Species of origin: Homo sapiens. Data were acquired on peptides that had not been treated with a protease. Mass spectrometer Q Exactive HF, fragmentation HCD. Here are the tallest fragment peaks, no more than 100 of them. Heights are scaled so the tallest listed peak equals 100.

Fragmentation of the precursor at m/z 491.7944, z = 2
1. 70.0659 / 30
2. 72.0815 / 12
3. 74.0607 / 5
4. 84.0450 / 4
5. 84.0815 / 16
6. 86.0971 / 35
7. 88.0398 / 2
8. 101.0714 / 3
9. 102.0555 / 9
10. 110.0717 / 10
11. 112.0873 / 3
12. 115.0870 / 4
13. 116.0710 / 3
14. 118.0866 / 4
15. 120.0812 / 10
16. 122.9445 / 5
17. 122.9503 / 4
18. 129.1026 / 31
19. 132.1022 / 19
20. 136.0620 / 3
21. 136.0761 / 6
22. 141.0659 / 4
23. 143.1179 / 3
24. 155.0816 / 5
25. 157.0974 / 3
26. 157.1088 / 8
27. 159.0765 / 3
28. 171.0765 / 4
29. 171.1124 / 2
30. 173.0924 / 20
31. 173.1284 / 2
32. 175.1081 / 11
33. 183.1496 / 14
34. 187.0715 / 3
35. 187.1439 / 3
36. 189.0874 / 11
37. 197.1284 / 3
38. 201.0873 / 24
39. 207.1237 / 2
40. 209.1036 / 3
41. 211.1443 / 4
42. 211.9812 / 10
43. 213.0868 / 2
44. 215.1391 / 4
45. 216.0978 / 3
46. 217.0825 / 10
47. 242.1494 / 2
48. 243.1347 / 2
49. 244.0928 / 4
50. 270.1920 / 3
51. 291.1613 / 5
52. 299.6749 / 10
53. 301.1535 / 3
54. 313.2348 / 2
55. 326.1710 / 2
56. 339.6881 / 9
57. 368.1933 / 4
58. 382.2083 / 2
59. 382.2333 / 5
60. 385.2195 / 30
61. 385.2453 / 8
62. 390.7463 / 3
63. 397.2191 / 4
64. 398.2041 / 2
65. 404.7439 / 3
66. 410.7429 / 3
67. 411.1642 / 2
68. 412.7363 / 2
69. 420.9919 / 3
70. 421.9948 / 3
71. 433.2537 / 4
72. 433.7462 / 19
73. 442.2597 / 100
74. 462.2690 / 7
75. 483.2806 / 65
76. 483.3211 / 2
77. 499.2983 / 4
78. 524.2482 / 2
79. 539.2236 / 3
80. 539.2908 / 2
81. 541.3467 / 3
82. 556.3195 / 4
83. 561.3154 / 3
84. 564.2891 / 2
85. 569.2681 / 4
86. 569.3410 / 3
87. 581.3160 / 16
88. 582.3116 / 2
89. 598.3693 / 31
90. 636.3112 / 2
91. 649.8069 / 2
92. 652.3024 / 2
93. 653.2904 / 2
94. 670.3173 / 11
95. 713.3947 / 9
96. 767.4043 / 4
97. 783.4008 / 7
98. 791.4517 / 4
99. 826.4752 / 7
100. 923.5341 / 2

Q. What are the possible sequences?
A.
* RLDGRPIGV [0.99]

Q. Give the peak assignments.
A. imm. P at 70.0659, imm. V at 72.0815, imm. L/I at 86.0971, imm. D at 88.0398, imm. R-NH3 at 112.0873, y1 at 118.0866, y2-H2O at 157.0974, y2 at 175.1081, b2 at 270.1920, b5-NH3^2+ at 291.1613, b5^2+ at 299.6749, b6-NH3^2+ at 339.6881, b3-NH3 at 368.1933, b3 at 385.2195, y4 at 385.2453, b7^2+ at 404.7439, b8^2+ at 433.2537, precursor-NH3^2+ at 483.2806, y5 at 541.3467, b5-NH3 at 581.3160, y6 at 598.3693, y7 at 713.3947, b7-NH3 at 791.4517, y8 at 826.4752
Probable second peptide in the scan: AELTGDHQL, charge 2, m/z 492.24; its peaks: y1 at 132.1022, b2 at 201.0873, y3 at 397.2191, y5 at 569.2681, y6 at 670.3173, y7 at 783.4008